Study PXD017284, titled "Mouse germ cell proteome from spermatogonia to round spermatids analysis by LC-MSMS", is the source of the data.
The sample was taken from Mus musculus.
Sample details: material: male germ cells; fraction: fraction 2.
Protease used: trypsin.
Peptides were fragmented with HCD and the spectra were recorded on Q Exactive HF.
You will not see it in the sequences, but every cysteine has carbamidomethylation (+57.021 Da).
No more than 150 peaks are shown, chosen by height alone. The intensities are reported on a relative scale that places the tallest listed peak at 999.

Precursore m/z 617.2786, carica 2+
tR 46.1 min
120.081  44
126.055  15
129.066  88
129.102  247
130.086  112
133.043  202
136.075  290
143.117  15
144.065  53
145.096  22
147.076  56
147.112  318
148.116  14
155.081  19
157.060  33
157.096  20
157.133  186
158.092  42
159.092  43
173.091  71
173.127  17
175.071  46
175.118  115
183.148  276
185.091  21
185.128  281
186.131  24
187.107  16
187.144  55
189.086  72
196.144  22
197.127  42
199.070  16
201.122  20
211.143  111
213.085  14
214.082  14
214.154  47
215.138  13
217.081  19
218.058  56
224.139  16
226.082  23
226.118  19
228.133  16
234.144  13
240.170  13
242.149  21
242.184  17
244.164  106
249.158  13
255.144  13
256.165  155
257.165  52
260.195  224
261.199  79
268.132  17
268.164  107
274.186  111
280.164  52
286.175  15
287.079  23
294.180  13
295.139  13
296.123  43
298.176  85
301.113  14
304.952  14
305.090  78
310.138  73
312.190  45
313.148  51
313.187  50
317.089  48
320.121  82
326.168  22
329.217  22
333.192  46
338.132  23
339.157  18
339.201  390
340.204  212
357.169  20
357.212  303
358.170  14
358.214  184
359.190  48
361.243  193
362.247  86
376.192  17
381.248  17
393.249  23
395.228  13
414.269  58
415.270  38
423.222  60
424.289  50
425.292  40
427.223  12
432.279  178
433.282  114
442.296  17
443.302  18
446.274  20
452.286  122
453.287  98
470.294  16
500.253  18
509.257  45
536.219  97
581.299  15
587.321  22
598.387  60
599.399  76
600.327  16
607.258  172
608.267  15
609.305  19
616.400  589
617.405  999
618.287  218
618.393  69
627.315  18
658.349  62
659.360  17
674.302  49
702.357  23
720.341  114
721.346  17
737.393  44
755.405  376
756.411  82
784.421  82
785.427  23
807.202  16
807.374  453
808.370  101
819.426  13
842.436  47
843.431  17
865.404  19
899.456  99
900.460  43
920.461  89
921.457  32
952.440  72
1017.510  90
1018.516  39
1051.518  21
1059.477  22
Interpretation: SSCGSPPDLWK (secure)
Modified residues: only the fixed ones | Molecular formula: C53H80N14O18S | Theoretical neutral mass: 1232.5496 Da | Matched intensity: 16% | Bond coverage: 8 of 10 | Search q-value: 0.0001 | From protein: Chromosome alignment-maintaining phosphoprotein 1 (Champ1, Q8K327) | Measured neutral mass: 1232.543 Da | Order not fixed by the main ion series: P7-D8
Annotated peaks:
y6: 755.405
y1: 147.112
y1-H2O: 129.102
imm. C(cam): 133.043
y1-NH3: 130.086
y8: 899.456
y6 13C: 756.411
y5: 658.349
a2: 147.076
b3-H2O: 317.089
y7: 842.436
y2: 333.192
b2: 175.071
y6-H2O: 737.393
y8 13C: 900.460
imm. W: 159.092
b2-H2O: 157.060
y9: 1059.477
y3: 446.274
y1 13C: 148.116
Further peaks fit a co-eluting peptide: DTPLSLACSGGR (2+), giving y1 175.118, b2 217.081, y4 376.192, y5 536.219, y6 607.258, y7 720.341, y8 807.374, y9 920.461, y10 1017.510